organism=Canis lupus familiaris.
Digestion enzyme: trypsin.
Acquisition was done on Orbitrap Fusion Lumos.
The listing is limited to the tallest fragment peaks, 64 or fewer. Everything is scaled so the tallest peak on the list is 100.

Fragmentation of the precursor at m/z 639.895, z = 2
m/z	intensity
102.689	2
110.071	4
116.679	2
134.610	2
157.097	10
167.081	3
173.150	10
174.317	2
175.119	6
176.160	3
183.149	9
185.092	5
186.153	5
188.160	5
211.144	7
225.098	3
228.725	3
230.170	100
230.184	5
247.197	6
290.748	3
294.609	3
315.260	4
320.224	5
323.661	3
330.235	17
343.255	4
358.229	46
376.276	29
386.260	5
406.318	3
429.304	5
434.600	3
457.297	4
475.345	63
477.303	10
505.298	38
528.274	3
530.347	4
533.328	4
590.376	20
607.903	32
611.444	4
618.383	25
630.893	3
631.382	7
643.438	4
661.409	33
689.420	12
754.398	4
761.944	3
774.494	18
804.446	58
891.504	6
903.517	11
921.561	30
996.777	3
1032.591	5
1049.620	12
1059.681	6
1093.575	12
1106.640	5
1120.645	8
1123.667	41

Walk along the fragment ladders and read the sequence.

Given a precursor m/z of 639.895 and a charge of 2+, the neutral mass equals 1277.775 Da.

y ions read from the C-terminal end; the starting point is water plus a proton (19.018):
y1 376.276: +357.258 = K(+229.16)
y2 475.345: +99.069 = V
y3 590.376: +115.031 = D
y4 661.409: +71.033 = A
y5 774.494: +113.085 = L/I
y6 921.561: +147.067 = F
Final y -> MH+: 357.22 = Q with the terminal +229.16

b series, N-terminal end first, starting from the mass of a proton (1.007):
b1 358.229: +357.222 = Q with the terminal +229.16
b2 505.298: +147.069 = F
b3 618.383: +113.085 = L/I
b4 689.420: +71.037 = A
b5 804.446: +115.026 = D
b6 903.517: +99.071 = V
Subtracting water and the last b ion from MH+: 357.26 = K(+229.16)

The matching sequence is [+229.1629]-QFIADVK[+229.1629], which has a calculated mass of 1277.775 Da. The masses do not tell L from I, so that choice is not read from the ladders.

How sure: 0.99
Ions assigned: whole tag at 230.170, a1 at 330.235, b1 at 358.229, y1 at 376.276, y2 at 475.345, a2 at 477.303, b2 at 505.298, y3 at 590.376, b3 at 618.383, parent-H2O++ at 630.893, parent-NH3++ at 631.382, y4 at 661.409, b4 at 689.420, y5 at 774.494, b5 at 804.446, b6 at 903.517, y6 at 921.561